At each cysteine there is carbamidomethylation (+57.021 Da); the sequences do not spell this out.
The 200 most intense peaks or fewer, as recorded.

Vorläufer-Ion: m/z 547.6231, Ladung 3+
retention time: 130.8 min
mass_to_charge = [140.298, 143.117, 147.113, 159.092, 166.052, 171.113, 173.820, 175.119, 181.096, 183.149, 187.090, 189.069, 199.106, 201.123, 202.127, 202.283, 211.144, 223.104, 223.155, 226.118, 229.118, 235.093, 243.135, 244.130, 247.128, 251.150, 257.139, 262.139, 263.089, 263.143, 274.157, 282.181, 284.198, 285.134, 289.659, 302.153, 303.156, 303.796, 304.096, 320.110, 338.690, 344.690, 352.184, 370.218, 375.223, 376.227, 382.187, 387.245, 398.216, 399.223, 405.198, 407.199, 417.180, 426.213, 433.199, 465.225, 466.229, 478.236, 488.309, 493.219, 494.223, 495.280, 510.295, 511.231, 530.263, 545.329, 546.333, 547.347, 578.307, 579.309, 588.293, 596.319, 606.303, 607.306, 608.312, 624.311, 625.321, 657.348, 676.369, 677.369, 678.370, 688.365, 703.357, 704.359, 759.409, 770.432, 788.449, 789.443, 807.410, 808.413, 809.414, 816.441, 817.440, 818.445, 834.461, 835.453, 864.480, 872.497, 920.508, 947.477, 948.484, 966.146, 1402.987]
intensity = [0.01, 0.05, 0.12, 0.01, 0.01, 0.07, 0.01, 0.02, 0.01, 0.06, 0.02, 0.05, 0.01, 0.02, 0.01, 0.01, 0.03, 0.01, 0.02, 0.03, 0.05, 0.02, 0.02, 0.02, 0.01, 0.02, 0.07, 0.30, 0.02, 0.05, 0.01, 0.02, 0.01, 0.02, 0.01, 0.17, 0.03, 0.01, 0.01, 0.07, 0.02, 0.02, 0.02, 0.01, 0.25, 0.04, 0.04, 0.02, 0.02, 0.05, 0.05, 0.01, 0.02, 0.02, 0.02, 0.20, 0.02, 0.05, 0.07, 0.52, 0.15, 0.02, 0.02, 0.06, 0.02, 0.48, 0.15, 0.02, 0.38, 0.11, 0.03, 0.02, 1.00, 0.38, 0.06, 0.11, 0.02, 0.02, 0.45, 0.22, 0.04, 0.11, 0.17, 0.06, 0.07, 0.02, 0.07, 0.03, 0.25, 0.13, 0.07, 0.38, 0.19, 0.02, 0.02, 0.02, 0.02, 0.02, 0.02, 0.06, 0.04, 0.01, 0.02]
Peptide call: EPFHIPLMMGLLDK (prob. 99%)
Modified residues: none
Formula: C76H121N17O19S2
Calculated monoisotopic mass: 1639.8466 Da
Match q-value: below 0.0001
Precursor neutral mass: 1639.847 Da
Residues the ladder does not order: E1-H4, P6-L7
Peak identities: 143.117 internal GL-CO, 147.113 y1+, 171.113 internal GL, 183.149 internal IP-CO, 189.069 internal MG, 199.106 a2+, 201.123 internal LD-CO, 211.144 internal IP, 223.155 internal HI-CO, 229.118 internal LD, 235.093 internal MM-CO, 244.130 y2-H2O+, 251.150 internal HI, 257.139 internal FH-CO, 262.139 y2+, 263.089 internal MM, 263.143 y2+ 13C, 284.198 internal GLL, 285.134 internal FH, 302.153 internal MGL, 303.156 internal MGL 13C, 320.110 internal MMG, 338.690 y6++, 352.184 b6-H2O++, 375.223 y3+, 376.227 y3+ 13C, 382.187 internal PFH, 398.216 internal FHI, 399.223 internal GLLD, 488.309 y4+, 493.219 b4-H2O+, 494.223 b4-H2O+ 13C, 511.231 b4+, 545.329 y5+, 546.333 y5+ 13C, 596.319 a5+, 606.303 b5-H2O+, 607.306 b5-H2O+ 13C, 608.312 b5-H2O+ 13C2, 624.311 b5+, 676.369 y6+, 677.369 y6+ 13C, 678.370 y6+ 13C2, 703.357 b6-H2O+, 704.359 b6-H2O+ 13C, 807.410 y7+, 808.413 y7+ 13C, 809.414 y7+ 13C2, 816.441 b7-H2O+, 817.440 b7-H2O+ 13C, 818.445 b7-H2O+ 13C2, 834.461 b7+, 947.477 b8-H2O+, 948.484 b8-H2O+ 13C

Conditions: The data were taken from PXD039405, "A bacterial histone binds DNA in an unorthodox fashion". Sample details: organism: Bdellovibrio bacteriovorus; material: cells; extract: whole cell extract; method: Q Exactive, HCD, 120 min gradient. Protein digestion was performed with trypsin. Peptides were fragmented with HCD.